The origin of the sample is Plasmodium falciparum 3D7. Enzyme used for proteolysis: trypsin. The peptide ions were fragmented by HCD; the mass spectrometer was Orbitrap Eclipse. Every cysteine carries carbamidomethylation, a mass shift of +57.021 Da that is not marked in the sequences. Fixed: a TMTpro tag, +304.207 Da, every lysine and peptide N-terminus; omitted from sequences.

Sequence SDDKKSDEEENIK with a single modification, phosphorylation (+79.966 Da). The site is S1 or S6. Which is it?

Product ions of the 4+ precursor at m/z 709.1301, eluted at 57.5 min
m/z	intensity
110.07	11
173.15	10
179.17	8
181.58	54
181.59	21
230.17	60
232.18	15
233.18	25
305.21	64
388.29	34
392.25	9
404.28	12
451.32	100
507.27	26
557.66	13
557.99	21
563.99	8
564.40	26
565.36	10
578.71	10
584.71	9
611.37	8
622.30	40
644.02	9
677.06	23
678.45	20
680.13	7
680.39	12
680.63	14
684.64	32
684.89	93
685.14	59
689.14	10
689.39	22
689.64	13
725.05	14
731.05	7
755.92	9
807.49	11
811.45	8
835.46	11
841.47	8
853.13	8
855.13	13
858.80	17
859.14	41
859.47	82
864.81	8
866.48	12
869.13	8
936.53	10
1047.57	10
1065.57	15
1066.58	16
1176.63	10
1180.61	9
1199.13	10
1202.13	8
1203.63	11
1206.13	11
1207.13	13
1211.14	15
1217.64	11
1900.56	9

The modification is on S6: SDDKKS[Phospho]DEEENIK. b1 at 392.25, b2 at 507.27 and b3 at 622.30: consistent with S6, not with S1.

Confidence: 0.99
Explained peaks: 305.21 (whole tag); 392.25 (b1); 451.32 (y1); 507.27 (b2); 564.40 (y2); 622.30 (b3); 678.45 (y3); 684.64 (p-98^4); 684.89 (p-98^4 isotope); 685.14 (p-98^4 2nd isotope); 807.49 (y4); 841.47 (y9-98^2); 936.53 (y5); 1047.57 (y6-18); 1065.57 (y6); 1066.58 (y6 isotope); 1180.61 (y7)